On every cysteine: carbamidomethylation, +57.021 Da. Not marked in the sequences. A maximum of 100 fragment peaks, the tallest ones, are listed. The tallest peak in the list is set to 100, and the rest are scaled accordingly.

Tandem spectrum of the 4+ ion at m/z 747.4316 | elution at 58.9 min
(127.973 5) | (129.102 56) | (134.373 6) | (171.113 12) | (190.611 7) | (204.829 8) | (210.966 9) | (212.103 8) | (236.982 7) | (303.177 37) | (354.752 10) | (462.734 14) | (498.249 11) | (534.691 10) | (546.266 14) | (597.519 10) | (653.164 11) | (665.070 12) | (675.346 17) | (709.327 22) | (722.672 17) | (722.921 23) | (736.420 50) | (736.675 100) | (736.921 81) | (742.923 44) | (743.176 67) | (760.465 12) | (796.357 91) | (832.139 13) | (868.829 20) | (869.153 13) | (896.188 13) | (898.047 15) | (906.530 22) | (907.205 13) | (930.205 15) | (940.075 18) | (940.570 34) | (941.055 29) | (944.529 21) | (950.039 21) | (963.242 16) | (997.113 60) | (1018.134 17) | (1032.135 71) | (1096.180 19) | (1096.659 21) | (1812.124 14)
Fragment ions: 171.113 = a2 | 303.177 = y2 | 462.734 = y7^2+ | 498.249 = y8^2+ | 546.266 = y4 | 709.327 = y5 | 742.923 = precursor-18^4+ | 743.176 = precursor-17^4+ | 796.357 = y6 | 868.829 = y22^3+ | 906.530 = y23^3+ | 930.205 = y24^3+ | 940.075 = b17^2+ | 940.570 = b17^2+ isotope | 1032.135 = b19^2+ | 1096.180 = b20^2+
Potential peptides:
1. TPALIALRYQLQRGVVVLAKSYNEQR [probable]
Modifications: none | Calculated monoisotopic mass: 2985.6876 Da | Precursor mass error: +3.2 ppm | Cleavages seen: 10 of 25 | Neutral mass: 2985.697 Da

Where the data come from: Organism: Homo sapiens. Proteolysis was carried out with trypsin. How were the ions fragmented? By HCD.